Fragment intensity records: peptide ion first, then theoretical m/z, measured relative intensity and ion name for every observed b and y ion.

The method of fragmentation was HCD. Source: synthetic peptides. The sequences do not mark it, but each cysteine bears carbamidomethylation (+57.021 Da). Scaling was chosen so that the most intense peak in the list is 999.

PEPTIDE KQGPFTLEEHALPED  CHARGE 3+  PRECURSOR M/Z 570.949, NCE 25
676.354 999 b(12)^2+
360.140 401 y(3)
789.402 380 b(14)^2+
619.812 363 b(11)^2+
134.045 230 y(1)
584.293 64 b(10)^2+
724.880 42 b(13)^2+
659.351 25 b(6)
263.087 24 y(2)
558.303 12 b(5)
772.435 8 b(7)
939.405 7 y(8)
901.478 5 b(8)
257.161 5 b(2)
1351.700 5 b(12)
473.224 4 y(4)
810.363 4 y(7)
526.748 3 y(9)^2+
386.721 3 b(7)^2+
330.179 3 b(6)^2+
314.182 2 b(3)

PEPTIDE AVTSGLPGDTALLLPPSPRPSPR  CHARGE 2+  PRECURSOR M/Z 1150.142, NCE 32
751.446 999 y(14)^2+
990.548 221 y(9)
885.997 192 y(17)^2+
1501.885 62 y(14)
175.119 51 y(1)
416.214 47 b(5)
456.257 47 y(4)
529.298 44 b(6)
1770.986 43 y(17)
1103.632 35 y(10)
899.447 31 b(10)
1309.736 29 b(14)
171.113 28 b(2)
608.862 28 y(11)^2+
272.172 24 y(2)
796.442 23 y(7)
893.495 22 y(8)
942.539 22 y(18)^2+
1196.652 20 b(13)
798.399 20 b(9)

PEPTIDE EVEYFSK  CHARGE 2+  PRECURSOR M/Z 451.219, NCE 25
673.319 999 y(5)
544.277 823 y(4)
234.145 745 y(2)
381.213 734 y(3)
147.113 172 y(1)
229.118 97 b(2)
772.388 52 y(6)
386.697 36 y(6)^2+
337.163 10 y(5)^2+

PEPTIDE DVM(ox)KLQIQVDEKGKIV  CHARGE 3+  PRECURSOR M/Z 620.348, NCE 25
814.937 999 b(14)^2+
822.971 480 y(14)^2+
788.451 400 y(7)
731.376 343 b(6)
231.170 329 y(2)
887.520 324 y(8)
118.086 299 y(1)
215.103 286 b(2)
844.460 280 b(7)
486.763 241 b(8)^2+
685.406 224 y(12)^2+
508.293 210 y(9)^2+
871.479 189 b(15)^2+
749.454 189 y(13)^2+
362.138 149 b(3)
972.518 148 b(8)
564.835 139 y(10)^2+
603.317 127 b(5)
673.424 124 y(6)
1015.578 119 y(9)
422.733 119 b(7)^2+
628.864 115 y(11)^2+
366.191 109 b(6)^2+
536.297 98 b(9)^2+
337.216 94 y(6)^2+
444.263 91 y(8)^2+
544.382 78 y(5)

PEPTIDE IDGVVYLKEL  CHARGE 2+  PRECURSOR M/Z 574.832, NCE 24
764.455 999 y(6)
665.387 555 y(5)
920.545 508 y(8)
385.208 378 b(4)
1035.572 358 y(9)
229.118 354 b(2)
286.140 301 b(3)
389.239 242 y(3)
1017.562 188 b(9)
502.324 177 y(4)
484.277 118 b(5)
647.340 114 b(6)
132.102 107 y(1)
509.284 106 b(9)^2+
760.424 79 b(7)
863.524 63 y(7)
888.519 50 b(8)
261.145 50 y(2)
382.731 22 y(6)^2+

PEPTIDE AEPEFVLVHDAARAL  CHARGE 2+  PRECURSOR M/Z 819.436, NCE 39
501.314 999 y(5)
753.400 818 y(7)
965.553 700 y(9)
852.469 678 y(8)
616.341 385 y(6)
201.087 335 b(2)
1064.621 327 y(10)
1211.690 254 y(11)
377.204 224 y(7)^2+
1437.785 148 y(13)
1340.732 99 y(12)
430.277 88 y(4)
640.320 81 b(12)^2+
359.240 64 y(3)
574.251 61 b(5)
427.182 50 b(4)
298.140 47 b(3)
483.280 41 y(9)^2+
606.348 38 y(11)^2+
426.738 35 y(8)^2+
673.319 32 b(6)
132.102 31 y(1)
532.814 30 y(10)^2+
719.396 30 y(13)^2+
203.139 15 y(2)
718.370 15 b(13)^2+
786.403 14 b(7)
670.870 12 y(12)^2+

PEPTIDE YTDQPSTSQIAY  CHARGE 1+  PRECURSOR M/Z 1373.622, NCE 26
866.425 999 y(8)
1121.511 807 b(10)
1008.427 451 b(9)
1192.548 398 b(11)
880.368 177 b(8)
793.336 169 b(7)
508.204 164 b(4)
692.289 104 b(6)
994.484 78 y(9)
605.257 64 b(5)
265.118 26 b(2)
1109.511 23 y(10)
494.261 22 y(4)
380.145 12 b(3)
366.202 10 y(3)

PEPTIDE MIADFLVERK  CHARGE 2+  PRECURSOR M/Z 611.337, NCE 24
977.541 999 y(8)
245.132 524 b(2)
489.274 475 y(8)^2+
906.504 306 y(7)
791.477 292 y(6)
531.325 244 y(4)
644.409 224 y(5)
545.816 188 y(9)^2+
431.196 172 b(4)
303.214 169 y(2)
147.113 147 y(1)
578.264 115 b(5)
316.169 107 b(3)
1075.560 92 b(9)
432.257 88 y(3)
1090.625 69 y(9)
538.284 63 b(9)^2+
691.348 58 b(6)
919.459 45 b(8)
396.242 33 y(6)^2+
790.417 22 b(7)